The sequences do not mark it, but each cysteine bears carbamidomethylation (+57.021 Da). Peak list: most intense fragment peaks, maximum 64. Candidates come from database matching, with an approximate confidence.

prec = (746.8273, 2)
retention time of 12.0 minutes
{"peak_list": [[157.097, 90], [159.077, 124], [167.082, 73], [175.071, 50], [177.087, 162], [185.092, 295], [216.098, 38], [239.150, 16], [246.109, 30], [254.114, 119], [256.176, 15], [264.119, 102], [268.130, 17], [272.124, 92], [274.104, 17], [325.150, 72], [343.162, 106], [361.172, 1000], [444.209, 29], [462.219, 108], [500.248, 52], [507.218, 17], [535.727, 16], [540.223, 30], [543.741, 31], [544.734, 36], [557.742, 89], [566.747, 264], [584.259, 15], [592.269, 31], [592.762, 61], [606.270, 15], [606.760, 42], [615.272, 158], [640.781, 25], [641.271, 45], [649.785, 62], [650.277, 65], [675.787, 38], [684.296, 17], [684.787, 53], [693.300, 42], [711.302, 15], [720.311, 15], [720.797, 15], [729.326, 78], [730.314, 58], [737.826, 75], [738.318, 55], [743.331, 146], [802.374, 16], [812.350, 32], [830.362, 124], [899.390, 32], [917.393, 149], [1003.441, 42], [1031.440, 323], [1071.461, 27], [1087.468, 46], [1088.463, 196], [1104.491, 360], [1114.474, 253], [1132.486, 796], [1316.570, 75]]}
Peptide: VREDDQSSNTPSSA
Estimated confidence: 99%
PTMs: none
Formula: C57H93N19O28
Mass error: -2.5 ppm
Intensity explained: 86%
Backbone bonds with an ion: 10 of 13
Precursor neutral mass: 1491.640 Da
Order not shown by the fragments: V1-R2, E3-D4, S13-A14
Labelled peaks:
361.172 → y4
1132.486 → b10
1104.491 → a10
1031.440 → b9
185.092 → internal-PS
566.747 → b10++
1114.474 → b10-H2O
177.087 → y2
615.272 → b5
917.393 → b8
743.331 → b6
830.362 → b7
159.077 → y2-H2O
254.114 → internal-PSS-H2O
462.219 → y5
343.162 → y4-H2O
264.119 → y3
272.124 → internal-PSS
157.097 → internal-PS-CO
557.742 → b10-H2O++
1316.570 → b12
737.826 → prec-H2O++
167.082 → internal-PS-H2O
650.277 → b12-NH3++
649.785 → b12-H2O++
738.318 → prec-NH3++
500.248 → b4
175.071 → internal-SS
693.300 → b13-H2O++
1003.441 → a9
606.760 → b11-NH3++
216.098 → internal-QS
812.350 → b7-H2O
899.390 → b8-H2O
246.109 → y3-H2O
444.209 → y5-H2O
507.218 → b9-H2O++
239.150 → b2-NH3
802.374 → a7
256.176 → b2
606.270 → b11-H2O++

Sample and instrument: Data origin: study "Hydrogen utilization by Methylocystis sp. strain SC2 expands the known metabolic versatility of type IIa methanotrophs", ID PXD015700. Organism of origin: Methylocystis hydrogenophila. Recorded for this sample: strain: SC2; material: cells. Proteins were subjected to digestion with trypsin. MS/MS acquired on Q Exactive.